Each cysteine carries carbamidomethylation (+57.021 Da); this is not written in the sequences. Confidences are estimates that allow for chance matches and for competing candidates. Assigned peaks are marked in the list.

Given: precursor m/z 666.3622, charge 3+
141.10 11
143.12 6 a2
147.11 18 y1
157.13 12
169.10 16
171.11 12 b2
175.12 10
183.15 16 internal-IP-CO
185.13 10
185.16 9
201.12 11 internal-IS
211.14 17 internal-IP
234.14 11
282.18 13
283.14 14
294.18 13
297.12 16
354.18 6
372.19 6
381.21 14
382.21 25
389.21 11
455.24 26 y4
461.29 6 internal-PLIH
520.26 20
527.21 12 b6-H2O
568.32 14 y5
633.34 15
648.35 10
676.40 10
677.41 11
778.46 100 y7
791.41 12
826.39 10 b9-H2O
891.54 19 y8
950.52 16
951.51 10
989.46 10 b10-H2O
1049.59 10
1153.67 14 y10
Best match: LGSGDDISVYVIPLIHGNK (confidence 0.90)
PTMs: none
Elemental formula: C90H145N23O28
Monoisotopic mass: 1996.0629 Da
Error: +0.9 ppm
Explained intensity: 48%
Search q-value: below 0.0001
Organism: Mus musculus
Residues whose order the peaks leave open: L1-G2, S3-V9, Y10-V11, P13-L14, H16-N18

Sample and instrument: The sample material stems from Mus musculus. The sample: material: whole brain lysate immunoprecipitate; treatment: anti-Gαo IP, GDP; dose: 100 µM nucleotide; extract: gel plug in-gel tryptic digest. Protease for the digest: trypsin. Analysis was carried out on Q Exactive Plus.